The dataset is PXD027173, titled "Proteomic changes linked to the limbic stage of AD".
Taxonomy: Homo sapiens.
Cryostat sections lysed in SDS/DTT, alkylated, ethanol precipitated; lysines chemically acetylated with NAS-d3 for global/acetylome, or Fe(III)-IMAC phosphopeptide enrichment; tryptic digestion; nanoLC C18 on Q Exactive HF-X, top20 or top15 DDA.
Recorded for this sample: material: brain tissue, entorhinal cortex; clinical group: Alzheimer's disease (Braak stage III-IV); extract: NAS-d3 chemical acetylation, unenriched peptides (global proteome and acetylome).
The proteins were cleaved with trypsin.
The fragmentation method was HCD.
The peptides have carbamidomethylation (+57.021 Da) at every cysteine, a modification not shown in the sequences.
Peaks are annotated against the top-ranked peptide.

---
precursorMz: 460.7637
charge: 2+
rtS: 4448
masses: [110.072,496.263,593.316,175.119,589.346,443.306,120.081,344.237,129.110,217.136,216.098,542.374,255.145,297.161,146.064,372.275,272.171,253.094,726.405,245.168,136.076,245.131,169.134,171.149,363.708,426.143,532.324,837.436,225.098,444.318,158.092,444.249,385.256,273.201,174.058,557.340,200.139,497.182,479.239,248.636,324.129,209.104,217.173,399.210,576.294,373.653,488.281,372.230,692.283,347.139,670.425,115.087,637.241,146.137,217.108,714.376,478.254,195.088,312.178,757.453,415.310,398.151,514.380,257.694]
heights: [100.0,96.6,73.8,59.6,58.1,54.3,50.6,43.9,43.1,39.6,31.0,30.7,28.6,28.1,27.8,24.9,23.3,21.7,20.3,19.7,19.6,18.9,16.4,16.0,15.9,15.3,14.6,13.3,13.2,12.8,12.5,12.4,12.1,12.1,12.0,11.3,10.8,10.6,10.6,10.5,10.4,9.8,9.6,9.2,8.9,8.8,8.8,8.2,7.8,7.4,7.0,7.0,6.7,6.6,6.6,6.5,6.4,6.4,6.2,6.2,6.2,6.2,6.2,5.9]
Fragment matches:
175.119 y1 +R
272.171 y2 +P
444.249 y4 +TA
557.340 y5 +L
670.425 y6 +L
757.453 y7 +S
158.092 y1-NH3
255.145 y2-NH3
136.076 immonium Y
Rank 1: YSLLTAPR
Reliability: good
Formula: C42H69N11O12; Calculated monoisotopic mass: 919.5127 Da; Matched intensity: 14%; Bonds covered: 6 of 7; Protein's organism: Homo sapiens; Termini: one end was not made by the enzyme; Residues whose order the peaks leave open: T5-A6